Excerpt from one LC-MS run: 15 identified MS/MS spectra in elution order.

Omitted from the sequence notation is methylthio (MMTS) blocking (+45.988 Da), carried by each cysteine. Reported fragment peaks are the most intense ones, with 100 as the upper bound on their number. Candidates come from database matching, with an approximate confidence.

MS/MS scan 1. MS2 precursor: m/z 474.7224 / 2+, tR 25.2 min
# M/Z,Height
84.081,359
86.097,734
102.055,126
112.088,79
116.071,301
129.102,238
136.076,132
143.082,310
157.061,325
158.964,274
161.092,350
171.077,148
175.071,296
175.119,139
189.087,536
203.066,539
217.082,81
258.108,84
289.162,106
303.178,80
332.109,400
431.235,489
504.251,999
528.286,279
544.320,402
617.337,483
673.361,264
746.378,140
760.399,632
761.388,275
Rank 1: SDEISQNR - secure, 99%
Organism: Saccharomyces cerevisiae
Fragment ions: imm. L/I = 86.10; imm. E = 102.06; imm. R-NH3 = 112.09; a2 = 175.07; y1 = 175.12; b2 = 203.07; y2 = 289.16; b3 = 332.11; y4 = 504.25; y5 = 617.34; y6 = 746.38
Probably mixed in: STSEIQQR (2+), giving b2 = 189.09; y2 = 303.18; y3 = 431.24; y4 = 544.32; y5 = 673.36; y6 = 760.40

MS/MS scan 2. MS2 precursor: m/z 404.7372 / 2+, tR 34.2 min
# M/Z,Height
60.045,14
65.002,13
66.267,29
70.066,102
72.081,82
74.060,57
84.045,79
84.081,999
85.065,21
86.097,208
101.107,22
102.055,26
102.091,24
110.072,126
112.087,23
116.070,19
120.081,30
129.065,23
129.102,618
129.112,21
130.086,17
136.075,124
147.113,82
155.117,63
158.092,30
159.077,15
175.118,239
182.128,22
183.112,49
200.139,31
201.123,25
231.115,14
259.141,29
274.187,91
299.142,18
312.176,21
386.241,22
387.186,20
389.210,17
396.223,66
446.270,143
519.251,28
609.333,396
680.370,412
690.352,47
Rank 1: KAYGLTR - secure, 98%
Organism: Saccharomyces cerevisiae
Fragment ions: imm. T = 74.06; imm. K-NH3 = 84.08; imm. L/I = 86.10; a1 = 101.11; imm. R-NH3 = 112.09; imm. R = 129.11; imm. Y = 136.08; y1-NH3 = 158.09; y1 = 175.12; b2-H2O = 182.13; b2-NH3 = 183.11; b2 = 200.14; y2-NH3 = 259.14; p-NH3^2 = 396.22; y4 = 446.27; y5 = 609.33; y6 = 680.37

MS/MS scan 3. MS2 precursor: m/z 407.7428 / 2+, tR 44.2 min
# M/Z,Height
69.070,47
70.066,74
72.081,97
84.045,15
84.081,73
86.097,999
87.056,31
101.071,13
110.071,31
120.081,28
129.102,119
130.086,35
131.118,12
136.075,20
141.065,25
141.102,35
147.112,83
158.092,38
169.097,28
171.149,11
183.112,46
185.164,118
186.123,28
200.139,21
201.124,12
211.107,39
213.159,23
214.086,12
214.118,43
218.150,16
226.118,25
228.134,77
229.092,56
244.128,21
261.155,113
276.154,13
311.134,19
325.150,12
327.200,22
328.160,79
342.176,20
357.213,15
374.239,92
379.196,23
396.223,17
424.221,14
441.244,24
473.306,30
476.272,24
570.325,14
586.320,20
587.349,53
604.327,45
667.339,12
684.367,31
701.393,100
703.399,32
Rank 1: INNVLNK - secure, 99%
Organism: Saccharomyces cerevisiae
Fragment ions: imm. V = 72.08; imm. K-NH3 = 84.08; imm. L/I = 86.10; imm. N = 87.06; y1-H2O = 129.10; y1-NH3 = 130.09; y1 = 147.11; internal-VL-CO = 185.16; internal-NV-CO = 186.12; a2 = 200.14; b2-NH3 = 211.11; internal-VL = 213.16; internal-NV = 214.12; b2 = 228.13; internal-NN = 229.09; y2-NH3 = 244.13; y2 = 261.16; b3-NH3 = 325.15; internal-NVL = 327.20; internal-NNV = 328.16; b3 = 342.18; y3-NH3 = 357.21; y3 = 374.24; b4-NH3 = 424.22; b4 = 441.24; y4 = 473.31; y5-NH3 = 570.33; y5 = 587.35; y6-NH3 = 684.37; y6 = 701.39

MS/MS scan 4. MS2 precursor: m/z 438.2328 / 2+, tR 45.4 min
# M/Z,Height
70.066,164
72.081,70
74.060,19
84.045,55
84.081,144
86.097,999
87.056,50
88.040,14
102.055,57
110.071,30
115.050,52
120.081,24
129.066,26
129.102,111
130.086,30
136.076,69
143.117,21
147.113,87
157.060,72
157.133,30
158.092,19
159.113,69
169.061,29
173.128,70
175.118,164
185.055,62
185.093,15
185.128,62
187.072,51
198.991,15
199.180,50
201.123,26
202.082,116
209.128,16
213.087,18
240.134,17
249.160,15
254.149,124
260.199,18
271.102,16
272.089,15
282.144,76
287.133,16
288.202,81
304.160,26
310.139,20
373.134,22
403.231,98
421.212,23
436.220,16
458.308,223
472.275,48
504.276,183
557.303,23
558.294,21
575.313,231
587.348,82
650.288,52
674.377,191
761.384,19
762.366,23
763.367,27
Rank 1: SNSEGLIR - secure, 99%
Organism: Saccharomyces cerevisiae
Fragment ions: imm. E-H2O = 84.05; imm. L/I = 86.10; imm. N = 87.06; imm. E = 102.06; y1-NH3 = 158.09; internal-EG-H2O = 169.06; y1 = 175.12; b2-NH3 = 185.06; internal-EG = 187.07; b2 = 202.08; b3-H2O = 271.10; b3-NH3 = 272.09; y2 = 288.20; y4 = 458.31; y5 = 587.35; y6 = 674.38

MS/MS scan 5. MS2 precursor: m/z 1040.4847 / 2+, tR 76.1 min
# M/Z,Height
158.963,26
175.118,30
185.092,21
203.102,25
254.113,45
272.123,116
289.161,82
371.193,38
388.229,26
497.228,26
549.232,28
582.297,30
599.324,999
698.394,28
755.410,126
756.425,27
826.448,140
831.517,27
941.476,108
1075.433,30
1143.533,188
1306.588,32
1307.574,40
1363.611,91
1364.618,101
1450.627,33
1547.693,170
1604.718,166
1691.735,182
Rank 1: TTSVSGPSGYSDDAGVPNVNR - secure, 99%
Organism: Saccharomyces cerevisiae
Fragment ions: y1 = 175.12; b2-H2O = 185.09; b2 = 203.10; b3-H2O = 272.12; y2 = 289.16; b4-H2O = 371.19; y3 = 388.23; y5-NH3 = 582.30; y5 = 599.32; y6 = 698.39; y7 = 755.41; y8 = 826.45; y9 = 941.48; y11 = 1143.53; y12 = 1306.59; y13 = 1363.61; y13 13C = 1364.62; y15 = 1547.69; y16 = 1604.72; y17 = 1691.74

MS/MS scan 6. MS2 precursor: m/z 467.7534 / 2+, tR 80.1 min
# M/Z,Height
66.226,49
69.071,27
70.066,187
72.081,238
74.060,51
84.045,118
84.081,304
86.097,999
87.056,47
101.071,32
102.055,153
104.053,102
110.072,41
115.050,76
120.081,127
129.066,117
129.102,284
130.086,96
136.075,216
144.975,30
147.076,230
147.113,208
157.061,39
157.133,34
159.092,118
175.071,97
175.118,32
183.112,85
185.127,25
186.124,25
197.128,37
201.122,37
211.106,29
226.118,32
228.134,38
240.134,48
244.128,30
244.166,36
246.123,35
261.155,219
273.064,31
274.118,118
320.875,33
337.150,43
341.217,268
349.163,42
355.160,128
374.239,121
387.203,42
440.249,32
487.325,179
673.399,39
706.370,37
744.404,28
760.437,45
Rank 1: SSSWLINK - secure, 99%
Organism: Saccharomyces cerevisiae
Fragment ions: imm. K-NH3 = 84.08; imm. L/I = 86.10; imm. N = 87.06; y1-H2O = 129.10; y1-NH3 = 130.09; a2 = 147.08; y1 = 147.11; b2-H2O = 157.06; imm. W = 159.09; b2 = 175.07; internal-IN = 228.13; y2-NH3 = 244.13; y4^2 = 244.17; internal-SW-CO = 246.12; y2 = 261.16; internal-SW = 274.12; internal-LIN = 341.22; y3 = 374.24; internal-SWL = 387.20; y4 = 487.33; y5 = 673.40; y6 = 760.44

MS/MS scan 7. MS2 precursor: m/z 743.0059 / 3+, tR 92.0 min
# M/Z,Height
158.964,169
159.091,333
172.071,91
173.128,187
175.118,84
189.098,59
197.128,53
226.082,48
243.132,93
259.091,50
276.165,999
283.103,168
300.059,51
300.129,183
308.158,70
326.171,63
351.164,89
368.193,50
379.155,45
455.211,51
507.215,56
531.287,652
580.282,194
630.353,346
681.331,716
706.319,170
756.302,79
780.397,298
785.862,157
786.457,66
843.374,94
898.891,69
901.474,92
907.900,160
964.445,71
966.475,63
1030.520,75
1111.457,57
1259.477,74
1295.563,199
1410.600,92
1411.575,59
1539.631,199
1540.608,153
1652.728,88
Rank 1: GNQLEDGSFQGDRFGEVDTR - probable, 90%
Organism: Saccharomyces cerevisiae
Fragment ions: b2 = 172.07; y1 = 175.12; y2 = 276.17; b3-NH3 = 283.10; b3 = 300.13; y14^2 = 785.86; y15^2 = 843.37; y16-H2O^2 = 898.89; y16^2 = 907.90; y17^2 = 964.45

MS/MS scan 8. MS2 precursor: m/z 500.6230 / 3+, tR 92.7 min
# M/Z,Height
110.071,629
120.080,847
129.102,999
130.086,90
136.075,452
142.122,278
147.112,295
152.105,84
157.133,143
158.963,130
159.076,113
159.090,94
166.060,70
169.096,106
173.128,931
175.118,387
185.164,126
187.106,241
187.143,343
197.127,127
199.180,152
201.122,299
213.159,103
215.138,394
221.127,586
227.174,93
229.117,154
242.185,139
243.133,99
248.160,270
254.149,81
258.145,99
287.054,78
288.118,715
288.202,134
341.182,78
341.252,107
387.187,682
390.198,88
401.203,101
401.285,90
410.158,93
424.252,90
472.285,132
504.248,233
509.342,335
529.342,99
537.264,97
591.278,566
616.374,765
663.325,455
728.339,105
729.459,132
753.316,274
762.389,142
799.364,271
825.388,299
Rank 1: IKNEQSALSQIIR - probable, 90%
Organism: Saccharomyces cerevisiae
Fragment ions: y1 = 175.12; b2 = 242.19; y2 = 288.20; y3 = 401.29; y4 = 529.34; y5 = 616.37; y6 = 729.46

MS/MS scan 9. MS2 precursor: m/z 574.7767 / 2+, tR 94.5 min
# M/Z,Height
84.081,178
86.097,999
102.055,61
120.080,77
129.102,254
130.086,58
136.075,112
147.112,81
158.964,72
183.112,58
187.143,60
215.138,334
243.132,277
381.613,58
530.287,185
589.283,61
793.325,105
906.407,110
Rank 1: LELCNPAGSAK - probable, 90%
Organism: Saccharomyces cerevisiae
Fragment ions: imm. K-NH3 = 84.08; imm. L/I = 86.10; imm. E = 102.06; y1-H2O = 129.10; y1-NH3 = 130.09; y1 = 147.11; a2 = 215.14; b2 = 243.13; y6 = 530.29; y8 = 793.33; y9 = 906.41

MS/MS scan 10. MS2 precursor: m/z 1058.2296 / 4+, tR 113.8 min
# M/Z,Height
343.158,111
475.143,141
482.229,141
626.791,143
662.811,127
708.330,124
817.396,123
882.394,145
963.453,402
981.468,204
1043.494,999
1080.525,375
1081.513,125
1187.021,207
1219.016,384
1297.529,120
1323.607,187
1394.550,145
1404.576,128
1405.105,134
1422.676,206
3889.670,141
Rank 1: NDIHDLSSVVGDAVSQGVPDM(+15.99)DGQTTDSSKDPEPNSEDKK - probable, 90%
Organism: Saccharomyces cerevisiae
Fragment ions: b3 = 343.16; internal-PDM(+15.99)D = 475.14; b9-H2O^2 = 482.23; b12^2 = 626.79; b6 = 708.33; y7 = 817.40; b8 = 882.39; b9-H2O = 963.45; b9 = 981.47; y9 = 1043.49; b10 = 1080.53; y22^2 = 1219.02; b13 = 1323.61; y26^2 = 1404.58; b14 = 1422.68

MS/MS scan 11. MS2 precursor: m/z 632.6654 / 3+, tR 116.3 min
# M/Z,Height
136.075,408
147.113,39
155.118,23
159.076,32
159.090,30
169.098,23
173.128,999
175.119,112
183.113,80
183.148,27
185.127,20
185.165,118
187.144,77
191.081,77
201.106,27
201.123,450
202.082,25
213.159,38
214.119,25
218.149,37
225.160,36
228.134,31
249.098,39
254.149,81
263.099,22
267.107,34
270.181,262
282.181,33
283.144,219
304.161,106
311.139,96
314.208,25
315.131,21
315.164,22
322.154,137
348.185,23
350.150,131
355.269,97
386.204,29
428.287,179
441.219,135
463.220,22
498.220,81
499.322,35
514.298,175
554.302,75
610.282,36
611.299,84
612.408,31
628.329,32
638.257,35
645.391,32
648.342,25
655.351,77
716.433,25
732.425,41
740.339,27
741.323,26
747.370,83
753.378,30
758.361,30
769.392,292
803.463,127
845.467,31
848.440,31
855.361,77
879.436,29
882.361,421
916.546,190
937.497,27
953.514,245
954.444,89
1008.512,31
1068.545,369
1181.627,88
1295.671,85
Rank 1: TVLSAENLDALNTLHER - secure, 99%
Organism: Saccharomyces cerevisiae
Fragment ions: internal-SA = 159.08; a2 = 173.13; y1 = 175.12; b2-H2O = 183.11; internal-AL = 185.13; internal-VL-CO = 185.17; b2 = 201.12; internal-VL = 213.16; internal-NL = 228.13; internal-HE-H2O = 249.10; internal-HE = 267.11; y2 = 304.16; b3 = 314.21; internal-AEN = 315.13; y3 = 441.22; y4 = 554.30; y11^2 = 648.34; y5 = 655.35; y6 = 769.39; y15^2 = 848.44; y8 = 953.51; y9 = 1068.55; y10 = 1181.63; y11 = 1295.67

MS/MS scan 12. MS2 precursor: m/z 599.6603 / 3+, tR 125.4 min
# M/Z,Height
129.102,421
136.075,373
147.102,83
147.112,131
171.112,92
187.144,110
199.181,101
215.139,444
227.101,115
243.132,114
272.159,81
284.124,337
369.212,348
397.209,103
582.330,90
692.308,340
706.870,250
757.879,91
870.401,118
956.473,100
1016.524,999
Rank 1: LGITPEGLPVKGPECIK - probable, 90%
Organism: Saccharomyces cerevisiae
Fragment ions: y1-H2O = 129.10; y1 = 147.11; b2 = 171.11; internal-GIT = 272.16; internal-PEG = 284.12; internal-GITP = 369.21; internal-PEGL = 397.21; y6 = 692.31; y13^2 = 706.87; y9 = 1016.52

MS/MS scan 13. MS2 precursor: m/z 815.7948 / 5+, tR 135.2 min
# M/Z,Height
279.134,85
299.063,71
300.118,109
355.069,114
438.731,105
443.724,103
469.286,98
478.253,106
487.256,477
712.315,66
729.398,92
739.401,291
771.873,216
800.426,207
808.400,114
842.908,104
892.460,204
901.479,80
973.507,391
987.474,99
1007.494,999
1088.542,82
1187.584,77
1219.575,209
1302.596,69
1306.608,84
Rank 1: AQIRPYYDPDSFNAGYSAVFKPDEGVVDPHGYTIASK - probable, 90%
Organism: Saccharomyces cerevisiae
Fragment ions: internal-PDS = 300.12; y8^2 = 438.73; b4 = 469.29; y9-H2O^2 = 478.25; y9^2 = 487.26; b6 = 729.40; y7 = 739.40; y16^2 = 842.91; b7 = 892.46; y9 = 973.51; b8 = 1007.49; y10 = 1088.54; y11 = 1187.58; b10 = 1219.58; b11 = 1306.61

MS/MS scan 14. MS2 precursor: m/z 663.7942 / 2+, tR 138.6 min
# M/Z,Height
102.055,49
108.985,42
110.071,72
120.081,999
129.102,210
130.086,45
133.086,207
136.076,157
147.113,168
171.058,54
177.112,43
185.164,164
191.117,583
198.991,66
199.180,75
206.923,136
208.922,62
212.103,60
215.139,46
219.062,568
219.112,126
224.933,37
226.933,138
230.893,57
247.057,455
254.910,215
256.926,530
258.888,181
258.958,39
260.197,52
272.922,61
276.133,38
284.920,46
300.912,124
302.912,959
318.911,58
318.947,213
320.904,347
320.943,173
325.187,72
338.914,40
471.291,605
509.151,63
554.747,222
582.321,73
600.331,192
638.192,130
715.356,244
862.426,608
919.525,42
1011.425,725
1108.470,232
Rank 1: AFPCFDEPNLK - secure, 99%
Fragment ions: imm. E = 102.06; imm. F = 120.08; y1-H2O = 129.10; y1-NH3 = 130.09; y1 = 147.11; a2 = 191.12; internal-PN = 212.10; internal-PC-CO = 219.06; b2 = 219.11; internal-PC = 247.06; y2 = 260.20; internal-PNL = 325.19; y4 = 471.29; internal-PCFD = 509.15; y9^2 = 554.75; y5-H2O = 582.32; y5 = 600.33; internal-PCFDE = 638.19; y6 = 715.36; y7 = 862.43; y8 = 1011.43; y9 = 1108.47

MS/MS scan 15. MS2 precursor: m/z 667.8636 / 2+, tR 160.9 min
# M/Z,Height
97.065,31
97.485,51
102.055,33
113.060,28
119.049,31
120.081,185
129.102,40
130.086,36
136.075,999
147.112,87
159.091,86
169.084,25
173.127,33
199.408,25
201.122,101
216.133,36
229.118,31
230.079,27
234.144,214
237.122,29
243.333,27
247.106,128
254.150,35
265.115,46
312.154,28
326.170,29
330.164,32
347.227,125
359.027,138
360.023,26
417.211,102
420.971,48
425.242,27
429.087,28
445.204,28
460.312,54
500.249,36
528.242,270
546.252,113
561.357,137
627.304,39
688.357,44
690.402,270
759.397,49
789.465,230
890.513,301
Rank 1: (-17.03)-QGLYTVETLLSK - secure, 99%
Organism: Saccharomyces cerevisiae
Fragment ions: imm. E = 102.06; y1-H2O = 129.10; y1-NH3 = 130.09; imm. Y = 136.08; y1 = 147.11; internal-TV-CO = 173.13; internal-TV = 201.12; y2-H2O = 216.13; internal-VE = 229.12; y2 = 234.14; a3 = 254.15; b3-NH3 = 265.12; internal-TVE-H2O = 312.15; internal-TVE = 330.16; y3 = 347.23; a4 = 417.21; b4 = 445.20; y4 = 460.31; b5-H2O = 528.24; b5 = 546.25; y5 = 561.36; b6-H2O = 627.30; y6 = 690.40; y7 = 789.47; y8 = 890.51

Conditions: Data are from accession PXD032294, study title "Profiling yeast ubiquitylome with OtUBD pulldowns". The sample analysed here came from Saccharomyces cerevisiae. The sample: material: whole cell lysate, affinity pulldown eluate; medium: YPD; time: mid-exponential phase. Digestion enzyme: trypsin. Measured on Q Exactive.